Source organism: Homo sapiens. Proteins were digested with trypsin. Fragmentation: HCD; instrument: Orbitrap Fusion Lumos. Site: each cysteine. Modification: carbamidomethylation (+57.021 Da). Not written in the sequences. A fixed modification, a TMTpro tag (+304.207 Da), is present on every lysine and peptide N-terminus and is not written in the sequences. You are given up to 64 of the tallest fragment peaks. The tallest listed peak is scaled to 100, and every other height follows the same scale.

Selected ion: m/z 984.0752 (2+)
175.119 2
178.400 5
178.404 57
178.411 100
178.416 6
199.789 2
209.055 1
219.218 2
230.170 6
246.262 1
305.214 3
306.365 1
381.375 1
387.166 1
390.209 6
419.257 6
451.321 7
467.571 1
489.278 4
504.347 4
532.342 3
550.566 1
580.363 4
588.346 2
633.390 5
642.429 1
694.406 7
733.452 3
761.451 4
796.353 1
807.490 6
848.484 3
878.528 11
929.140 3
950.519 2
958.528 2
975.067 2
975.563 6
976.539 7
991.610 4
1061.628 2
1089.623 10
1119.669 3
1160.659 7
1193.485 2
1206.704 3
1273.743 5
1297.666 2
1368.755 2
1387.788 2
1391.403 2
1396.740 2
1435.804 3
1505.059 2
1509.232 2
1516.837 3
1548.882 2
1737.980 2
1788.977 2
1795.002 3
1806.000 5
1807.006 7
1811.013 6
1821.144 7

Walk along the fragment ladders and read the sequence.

Since the precursor at m/z 984.0752 has charge 2+, its neutral mass is 1966.136 Da.

Starting from water plus a proton (19.018), the y series reads from the C-terminus:
y1 451.321: +432.303 = K(+304.21)
y2 580.363: +129.042 = E
y3 694.406: +114.043 = N
y4 807.490: +113.084 = L/I
y5 878.528: +71.038 = A
y6 991.610: +113.082 = L/I
y7 1119.669: +128.059 = Q
y8 1206.704: +87.035 = S
y10 1435.804: +229.100 = possibly Q + T (order not shown)
y11 1548.882: +113.078 = L/I
MH+ minus the last y ion: 418.26 = N with the terminal +304.21

Stepping through the b ions from the N-terminus, beginning from a proton (1.007):
b1 419.257: +418.250 = N with the terminal +304.21
b2 532.342: +113.085 = L/I
b3 633.390: +101.048 = T
b4 761.451: +128.061 = Q
b5 848.484: +87.033 = S
b6 976.539: +128.055 = Q
b7 1089.623: +113.084 = L/I
b8 1160.659: +71.036 = A
b9 1273.743: +113.084 = L/I
b10 1387.788: +114.045 = N
b11 1516.837: +129.049 = E
Subtracting water and the last b ion from MH+: 432.30 = K(+304.21)

The spectrum is assigned to NLTQSQIALNEK, calculated mass 1966.134 Da. The masses do not tell L from I, so that choice is not read from the ladders.

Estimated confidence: 99%
Peak identities: y1 451.321, y2 580.363, y3 694.406, y4 807.490, y5 878.528, y6 991.610, y7 1119.669, y8 1206.704, y10 1435.804, y11 1548.882, b1 419.257, b2 532.342, b3 633.390, b4 761.451, b5 848.484, b6 976.539, b7 1089.623, b8 1160.659, b9 1273.743, b10 1387.788, b11 1516.837, b6-H2O 958.528, a2 504.347, a4 733.452, a7 1061.628, p-H2O++ 975.067, p-NH3++ 975.563, whole tag 305.214